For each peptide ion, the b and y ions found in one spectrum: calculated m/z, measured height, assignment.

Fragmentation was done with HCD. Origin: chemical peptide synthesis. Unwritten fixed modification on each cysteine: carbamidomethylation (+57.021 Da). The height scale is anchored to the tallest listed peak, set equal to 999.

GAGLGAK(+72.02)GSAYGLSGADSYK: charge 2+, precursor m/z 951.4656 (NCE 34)
m=129.066 i=85 = b2
m=147.113 i=203 = y1
m=186.087 i=263 = b3
m=299.171 i=173 = b4
m=310.176 i=160 = y2
m=356.193 i=102 = b5
m=397.208 i=148 = y3
m=427.230 i=122 = b6
m=512.235 i=135 = y4
m=640.294 i=352 = y6
m=727.326 i=512 = y7
m=840.410 i=107 = y8
m=897.431 i=501 = y9
m=1060.495 i=480 = y10
m=1131.532 i=263 = y11
m=1218.564 i=252 = y12
m=1275.585 i=999 = y13
m=1475.701 i=375 = y14
m=1546.738 i=171 = y15
m=1603.760 i=191 = y16

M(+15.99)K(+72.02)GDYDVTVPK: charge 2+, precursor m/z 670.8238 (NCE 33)
m=147.113 i=566 = y1
m=244.166 i=999 = y2
m=343.234 i=45 = y3
m=348.159 i=132 = b2
m=405.180 i=131 = b3
m=444.282 i=77 = y4
m=520.207 i=62 = b4
m=543.350 i=49 = y5
m=658.377 i=49 = y6
m=683.271 i=37 = b5
m=798.297 i=97 = b6
m=821.440 i=39 = y7
m=897.366 i=58 = b7
m=993.489 i=276 = y9

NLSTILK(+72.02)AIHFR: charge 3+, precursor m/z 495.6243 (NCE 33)
m=175.119 i=191 = y1
m=228.134 i=319 = b2
m=230.127 i=61 = y3^2+
m=322.187 i=335 = y2
m=422.245 i=170 = y6^2+
m=459.246 i=497 = y3
m=478.787 i=308 = y7^2+
m=535.329 i=135 = y8^2+
m=572.330 i=319 = y4
m=629.369 i=96 = y10^2+
m=643.367 i=999 = y5
m=843.484 i=802 = y6
m=956.568 i=698 = y7
m=1069.652 i=145 = y8

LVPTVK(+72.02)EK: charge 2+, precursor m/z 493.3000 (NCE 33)
m=147.113 i=302 = y1
m=213.160 i=221 = b2
m=276.155 i=67 = y2
m=387.224 i=999 = y6^2+
m=411.260 i=102 = b4
m=476.271 i=290 = y3
m=575.340 i=421 = y4
m=676.388 i=579 = y5
m=773.440 i=802 = y6

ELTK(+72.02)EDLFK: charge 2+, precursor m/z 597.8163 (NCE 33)
m=147.113 i=999 = y1
m=243.134 i=424 = b2
m=294.181 i=366 = y2
m=326.171 i=244 = y5^2+
m=407.265 i=180 = y3
m=426.229 i=96 = y6^2+
m=476.753 i=103 = y7^2+
m=522.292 i=203 = y4
m=651.335 i=581 = y5
m=851.451 i=515 = y6
m=952.499 i=519 = y7

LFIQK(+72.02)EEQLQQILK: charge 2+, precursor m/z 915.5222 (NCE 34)
m=147.113 i=424 = y1
m=260.197 i=365 = y2
m=261.160 i=999 = b2
m=373.281 i=112 = y3
m=374.244 i=160 = b3
m=501.340 i=251 = y4
m=629.398 i=219 = y5
m=702.419 i=51 = b5
m=729.385 i=46 = b11^2+
m=742.482 i=243 = y6
m=831.461 i=57 = b6
m=870.541 i=195 = y7
m=960.504 i=54 = b7
m=999.583 i=335 = y8
m=1088.562 i=68 = b8
m=1128.626 i=702 = y9
m=1328.742 i=625 = y10
m=1456.801 i=218 = y11
m=1457.763 i=106 = b11
m=1569.885 i=104 = y12

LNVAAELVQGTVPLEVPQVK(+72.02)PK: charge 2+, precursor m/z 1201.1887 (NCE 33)
m=147.113 i=35 = y1
m=228.134 i=245 = b2
m=244.166 i=182 = y2
m=327.203 i=175 = b3
m=398.240 i=85 = b4
m=444.282 i=280 = y3
m=469.277 i=35 = b5
m=543.350 i=75 = y4
m=598.320 i=251 = b6
m=711.404 i=233 = b7
m=768.461 i=999 = y6
m=810.472 i=120 = b8
m=867.530 i=131 = y7
m=938.531 i=24 = b9
m=995.552 i=33 = b10
m=996.572 i=77 = y8
m=1206.709 i=545 = y10
m=1305.778 i=76 = y11
m=1406.825 i=43 = y12
m=1463.847 i=142 = y13
m=1591.905 i=49 = y14
m=1690.974 i=41 = y15

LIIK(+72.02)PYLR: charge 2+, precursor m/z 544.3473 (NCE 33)
m=175.119 i=109 = y1
m=227.175 i=300 = b2
m=288.203 i=23 = y2
m=340.259 i=18 = b3
m=374.721 i=63 = y5^2+
m=431.263 i=51 = y6^2+
m=451.266 i=20 = y3
m=540.376 i=12 = b4
m=548.319 i=900 = y4
m=748.435 i=432 = y5
m=861.519 i=999 = y6
m=974.603 i=64 = y7